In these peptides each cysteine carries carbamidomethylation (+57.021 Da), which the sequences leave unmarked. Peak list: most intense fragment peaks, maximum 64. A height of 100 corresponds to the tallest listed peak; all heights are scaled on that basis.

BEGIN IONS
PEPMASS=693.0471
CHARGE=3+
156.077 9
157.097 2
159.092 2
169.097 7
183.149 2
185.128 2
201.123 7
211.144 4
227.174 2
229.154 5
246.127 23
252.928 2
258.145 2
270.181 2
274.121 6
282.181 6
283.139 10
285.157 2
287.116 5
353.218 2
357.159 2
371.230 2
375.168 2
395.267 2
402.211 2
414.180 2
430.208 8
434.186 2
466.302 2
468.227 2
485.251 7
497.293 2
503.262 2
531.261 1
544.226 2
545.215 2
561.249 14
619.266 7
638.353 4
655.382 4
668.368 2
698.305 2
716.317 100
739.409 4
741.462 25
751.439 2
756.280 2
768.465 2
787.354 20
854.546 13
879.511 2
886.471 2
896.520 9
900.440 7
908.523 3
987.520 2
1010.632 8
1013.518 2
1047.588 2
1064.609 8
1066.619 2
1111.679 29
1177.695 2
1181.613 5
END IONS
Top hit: GVLTANVLGAPALLAPGQFMH
Estimated confidence: high
Alternative assignments: none found
PTMs: none; Precursor error: +0.2 ppm; Intensity explained: 60%; Bonds covered: 14 of 20; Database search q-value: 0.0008; Measured neutral mass: 2076.119 Da; Order taken from the database: G1-V2, A5-V7, G9-A10, P11-A12, G17-Q18
Fragment ions: y1 (156.077); b2 (157.097); internal AP (169.097); internal AL (185.128); internal LL (227.174); b3 (270.181); internal PAL (282.181); internal PGQ (283.139); internal ANV (285.157); y2 (287.116); b4-H2O (353.218); b4 (371.230); internal PALL (395.267); internal PGQF (430.208); y3 (434.186); internal PALLA (466.302); y4-NH3 (545.215); internal PGQFM (561.249); y5 (619.266); b7-NH3 (638.353); b7 (655.382); y6 (716.317); b8-NH3 (751.439); b8 (768.465); y7 (787.354); b10 (896.520); y8 (900.440); y9 (1013.518); b12-NH3 (1047.588); b12 (1064.609); b13 (1177.695); y11 (1181.613)

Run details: In terms of species, the sample is from Nematostella vectensis. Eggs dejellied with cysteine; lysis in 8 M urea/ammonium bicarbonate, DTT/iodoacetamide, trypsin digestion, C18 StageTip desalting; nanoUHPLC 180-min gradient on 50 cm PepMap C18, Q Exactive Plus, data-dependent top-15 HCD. The protein sample was treated with trypsin for digestion. Fragments with a clear isotope pattern were recalculated as singly charged ions.